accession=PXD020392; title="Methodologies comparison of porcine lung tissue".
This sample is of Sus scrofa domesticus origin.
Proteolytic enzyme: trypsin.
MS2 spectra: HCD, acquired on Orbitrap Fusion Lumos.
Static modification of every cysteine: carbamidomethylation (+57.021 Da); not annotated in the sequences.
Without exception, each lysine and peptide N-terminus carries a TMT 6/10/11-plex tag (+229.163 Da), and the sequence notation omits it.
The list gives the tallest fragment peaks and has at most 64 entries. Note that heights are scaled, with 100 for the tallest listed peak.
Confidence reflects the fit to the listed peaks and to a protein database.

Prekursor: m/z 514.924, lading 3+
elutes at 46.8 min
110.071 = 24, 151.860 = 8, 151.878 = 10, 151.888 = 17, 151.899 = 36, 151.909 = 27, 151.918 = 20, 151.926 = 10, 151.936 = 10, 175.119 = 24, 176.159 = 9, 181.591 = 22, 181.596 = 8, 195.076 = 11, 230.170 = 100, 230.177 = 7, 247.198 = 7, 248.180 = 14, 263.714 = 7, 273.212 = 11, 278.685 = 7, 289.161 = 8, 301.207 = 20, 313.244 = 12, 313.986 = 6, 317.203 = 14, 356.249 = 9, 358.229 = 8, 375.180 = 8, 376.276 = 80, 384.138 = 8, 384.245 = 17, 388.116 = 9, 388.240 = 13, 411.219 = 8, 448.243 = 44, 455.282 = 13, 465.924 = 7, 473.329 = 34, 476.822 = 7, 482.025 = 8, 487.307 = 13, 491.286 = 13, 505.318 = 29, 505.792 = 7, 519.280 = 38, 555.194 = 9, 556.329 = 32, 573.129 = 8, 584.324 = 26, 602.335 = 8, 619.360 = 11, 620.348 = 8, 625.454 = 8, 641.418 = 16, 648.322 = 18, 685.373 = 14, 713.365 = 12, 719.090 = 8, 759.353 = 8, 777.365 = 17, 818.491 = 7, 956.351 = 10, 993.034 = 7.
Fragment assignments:
230.170  tag ion
273.212  a1
301.207  b1
376.276  y1
384.245  b2-CH4SO
448.243  b2
455.282  b3-CH4SO
487.307  y2-H2O
491.286  a3
505.318  y2
519.280  b3
584.324  b4-CH4SO
602.335  y3-NH3
619.360  y3
648.322  b4
713.365  b5-CH4SO
759.353  b5-H2O
777.365  b5
Sequences that fit:
- AM[+15.9949]AEEM[+15.9949]NEK: 0.99
Calculated mass: 1541.7471 Da; Bond coverage: 8 of 8; Order not fixed by the main ion series: none